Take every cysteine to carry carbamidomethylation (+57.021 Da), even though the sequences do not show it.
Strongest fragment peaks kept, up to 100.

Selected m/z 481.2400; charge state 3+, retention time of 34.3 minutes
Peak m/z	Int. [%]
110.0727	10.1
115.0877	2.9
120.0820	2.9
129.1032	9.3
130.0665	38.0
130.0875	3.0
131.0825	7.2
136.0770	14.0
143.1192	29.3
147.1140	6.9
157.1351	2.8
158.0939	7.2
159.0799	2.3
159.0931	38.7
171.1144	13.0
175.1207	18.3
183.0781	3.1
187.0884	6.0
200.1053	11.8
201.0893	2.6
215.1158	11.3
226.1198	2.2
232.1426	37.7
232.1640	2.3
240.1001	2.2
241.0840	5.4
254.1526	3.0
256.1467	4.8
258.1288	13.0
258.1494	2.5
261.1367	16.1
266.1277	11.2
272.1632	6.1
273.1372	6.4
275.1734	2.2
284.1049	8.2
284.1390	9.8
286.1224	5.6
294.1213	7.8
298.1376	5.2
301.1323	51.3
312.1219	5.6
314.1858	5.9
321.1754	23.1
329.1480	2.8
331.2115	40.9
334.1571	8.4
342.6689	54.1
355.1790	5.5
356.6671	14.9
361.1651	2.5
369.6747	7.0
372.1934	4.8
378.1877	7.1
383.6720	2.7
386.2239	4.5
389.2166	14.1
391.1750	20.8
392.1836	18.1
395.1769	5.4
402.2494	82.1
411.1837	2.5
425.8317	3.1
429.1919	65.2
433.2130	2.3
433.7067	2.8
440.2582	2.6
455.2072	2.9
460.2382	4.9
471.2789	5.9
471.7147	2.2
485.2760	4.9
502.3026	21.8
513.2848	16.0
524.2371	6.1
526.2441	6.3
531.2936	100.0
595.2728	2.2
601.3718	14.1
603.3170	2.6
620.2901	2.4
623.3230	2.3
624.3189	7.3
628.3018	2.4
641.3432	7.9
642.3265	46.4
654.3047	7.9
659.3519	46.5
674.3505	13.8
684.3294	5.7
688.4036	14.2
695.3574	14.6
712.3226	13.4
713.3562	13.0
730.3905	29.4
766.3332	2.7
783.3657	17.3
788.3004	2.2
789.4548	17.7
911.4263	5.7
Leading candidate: YHQPWAQEAVGR
Chance of being right: 99%
Modified residues: none | Elemental formula: C65H92N20O18 | Calculated monoisotopic mass: 1440.6898 Da | Mass error: +5.8 ppm | Share of listed intensity explained: 63% | Source protein: SWI/SNF-related matrix-associated actin-dependent regulator of chromatin subfamily D member 2 (SMARCD2, Q92925) | Position in protein: 498-509 | Organism: Homo sapiens | Observed mass: 1440.698 Da
Annotated peaks: 175.1207: y1 | 232.1426: y2 | 331.2115: y3 | 402.2494: y4 | 531.2936: y5 | 659.3519: y6 | 730.3905: y7 | 301.1323: b2 | 429.1919: b3 | 526.2441: b4 | 712.3226: b5 | 356.6671: b5++ | 783.3657: b6 | 392.1836: b6++ | 911.4263: b7 | 158.0939: y1-NH3 | 215.1158: y2-NH3 | 314.1858: y3-NH3 | 513.2848: y5-H2O | 641.3432: y6-H2O | 642.3265: y6-NH3 | 321.1754: y6-H2O++ | 411.1837: b3-H2O | 766.3332: b6-NH3 | 383.6720: b6-NH3++ | 273.1372: a2 | 684.3294: a5 | 143.1192: internal AV-CO | 171.1144: internal AV | 183.0781: internal EA-H2O | 200.1053: internal AQ | 201.0893: internal EA | 226.1198: internal QP | 266.1277: internal HQ | 329.1480: internal AQE | 355.1790: internal PWA | 110.0727: imm H | 136.0770: imm Y | 159.0931: imm W

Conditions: The material is from Homo sapiens. The method of fragmentation was HCD.